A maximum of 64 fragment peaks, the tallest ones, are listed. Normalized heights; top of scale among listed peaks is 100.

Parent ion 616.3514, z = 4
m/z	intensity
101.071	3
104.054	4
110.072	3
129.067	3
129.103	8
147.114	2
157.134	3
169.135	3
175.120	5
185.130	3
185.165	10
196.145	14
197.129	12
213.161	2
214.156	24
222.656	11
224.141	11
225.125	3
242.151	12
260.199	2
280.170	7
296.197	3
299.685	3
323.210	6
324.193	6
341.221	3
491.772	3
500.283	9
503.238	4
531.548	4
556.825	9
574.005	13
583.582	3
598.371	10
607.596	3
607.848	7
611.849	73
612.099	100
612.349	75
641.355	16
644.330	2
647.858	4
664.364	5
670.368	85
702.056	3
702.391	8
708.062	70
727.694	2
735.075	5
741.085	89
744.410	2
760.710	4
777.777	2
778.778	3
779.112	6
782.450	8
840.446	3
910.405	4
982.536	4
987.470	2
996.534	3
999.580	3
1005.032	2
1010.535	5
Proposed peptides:
  QIVISSDRPPKEIPTLEDRLR [near certain, 99%]
Calculated mass: 2461.3653 Da; Intensity explained: 81%; Backbone bonds with an ion: 13 of 20; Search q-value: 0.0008; Source protein: Chromosomal replication initiator protein DnaA (dnaA, A0A1M6D235); Protein positions: 239-259; Neutral mass: 2461.376 Da; Residues whose order the peaks leave open: P9-E12, P14-E17, R19-L20
Assignments:
parent-NH3++++: 612.099
y19+++: 741.085
y17+++: 670.368
y15+++: 612.349
parent-H2O++++: 611.849
y18+++: 708.062
a2: 214.156
y16+++: 641.355
y14+++: 574.005
b2: 242.151
y3++: 222.656
b2-H2O: 224.141
internal-IV-CO: 185.165
y9++: 556.825
y8++: 500.283
y13++: 782.450
y4++: 280.170
b3-NH3: 324.193
y20+++ M+1: 779.112
b3-H2O: 323.210
y1: 175.120
y8-NH3: 982.536
b3: 341.221
a1: 101.071
y20+++: 778.778
y8-NH3++: 491.772
b2-NH3: 225.125
internal-IV: 213.161

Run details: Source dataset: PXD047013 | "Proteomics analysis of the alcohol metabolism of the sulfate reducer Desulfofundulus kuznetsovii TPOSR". The sample is from Desulfofundulus sp. TPOSR. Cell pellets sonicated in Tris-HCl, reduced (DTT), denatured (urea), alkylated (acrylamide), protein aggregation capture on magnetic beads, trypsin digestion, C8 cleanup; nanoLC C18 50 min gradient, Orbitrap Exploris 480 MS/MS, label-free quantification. The sample: strain: TPOSR (DSM 110707); genome: GCF_011393055.1; material: cells; treatment: lactate (20 mM) as electron donor; time: mid-exponential phase. Proteins were proteolysed with trypsin. Note that the data were acquired on Orbitrap Exploris 480 with HCD fragmentation.